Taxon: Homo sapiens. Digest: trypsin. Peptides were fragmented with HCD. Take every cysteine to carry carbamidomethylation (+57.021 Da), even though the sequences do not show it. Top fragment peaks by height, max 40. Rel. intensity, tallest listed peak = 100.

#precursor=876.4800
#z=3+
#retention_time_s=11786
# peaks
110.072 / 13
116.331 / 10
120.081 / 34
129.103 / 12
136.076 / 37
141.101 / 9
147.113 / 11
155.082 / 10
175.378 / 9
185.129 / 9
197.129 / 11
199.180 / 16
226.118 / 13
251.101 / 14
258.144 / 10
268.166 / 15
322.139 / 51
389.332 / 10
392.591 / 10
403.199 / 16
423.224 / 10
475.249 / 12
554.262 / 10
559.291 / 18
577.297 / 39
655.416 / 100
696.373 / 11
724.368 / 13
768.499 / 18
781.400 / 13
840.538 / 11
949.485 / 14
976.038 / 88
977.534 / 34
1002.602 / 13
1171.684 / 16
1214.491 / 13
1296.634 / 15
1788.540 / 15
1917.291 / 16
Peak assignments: 129.103 y_1-18; 136.076 Y immonium; 147.113 y_1; 155.082 GP internal; 185.129 AI internal; 197.129 VP internal; 226.118 GPA internal; 251.101 b_2; 258.144 y_2-17; 268.166 IGP internal; 322.139 b_3; 403.199 b_4-18; 423.224 PPDI internal; 554.262 PPDIM internal; 559.291 b_6-18; 577.297 b_6; 655.416 y_6; 768.499 y_7; 976.038 y_19^2; 1002.602 y_9
Proposed peptide: SYAVVGVPPDIMGIGPAYAIPVALQK via the M+1 peak (strong)
Theoretical neutral mass: 2625.4240 Da
Cleavages seen: 8 of 25
Protein: 3-ketoacyl-CoA thiolase, peroxisomal (ACAA1, P09110)
Protein positions: 306-331
Taxon: Homo sapiens
Neutral mass: 2626.418 Da (M+1 peak)